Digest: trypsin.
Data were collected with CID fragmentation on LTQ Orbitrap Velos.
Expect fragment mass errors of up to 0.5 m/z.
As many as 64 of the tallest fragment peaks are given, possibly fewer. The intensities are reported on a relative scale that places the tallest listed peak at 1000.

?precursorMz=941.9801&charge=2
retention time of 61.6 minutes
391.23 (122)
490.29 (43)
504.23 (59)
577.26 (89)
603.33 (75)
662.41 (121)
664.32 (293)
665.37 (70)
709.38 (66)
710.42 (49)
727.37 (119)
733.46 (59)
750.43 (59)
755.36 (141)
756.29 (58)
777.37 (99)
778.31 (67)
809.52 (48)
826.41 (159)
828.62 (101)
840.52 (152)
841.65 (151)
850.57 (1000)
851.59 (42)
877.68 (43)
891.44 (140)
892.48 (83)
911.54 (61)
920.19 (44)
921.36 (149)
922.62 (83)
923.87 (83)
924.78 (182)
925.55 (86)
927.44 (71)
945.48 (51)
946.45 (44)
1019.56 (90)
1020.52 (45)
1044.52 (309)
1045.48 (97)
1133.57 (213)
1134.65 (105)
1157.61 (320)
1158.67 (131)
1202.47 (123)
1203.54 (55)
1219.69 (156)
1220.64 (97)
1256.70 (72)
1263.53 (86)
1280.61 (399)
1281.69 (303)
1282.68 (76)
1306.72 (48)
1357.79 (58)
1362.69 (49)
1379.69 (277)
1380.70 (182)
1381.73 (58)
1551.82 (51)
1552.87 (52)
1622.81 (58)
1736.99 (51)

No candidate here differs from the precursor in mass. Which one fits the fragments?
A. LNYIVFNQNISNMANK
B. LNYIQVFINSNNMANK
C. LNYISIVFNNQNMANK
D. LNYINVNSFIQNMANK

Which one? A, LNYIVFNQNISNMANK. b and y ion matches: 18 for A, 11 for B, 9 for C and 9 for D.

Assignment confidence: 0.99
Peak labels: y5 577.26; y6 664.32; y7 777.37; y8 891.44; y9 1019.56; y10 1133.57; y11 1280.61; y12 1379.69; y14²⁺ 828.62; b3 391.23; b4 504.23; b5 603.33; b6 750.43; b10 1219.69; b11 1306.72; b13 1551.82; b14 1622.81; b15 1736.99; y11-NH3 1263.53; y12-NH3 1362.69; b6-NH3 733.46; y6 M+1 665.37; y8 M+1 892.48; y9 M+1 1020.52; y10 M+1 1134.65; b10 M+1 1220.64; y11 M+1 1281.69; y12 M+1 1380.70; b13 M+1 1552.87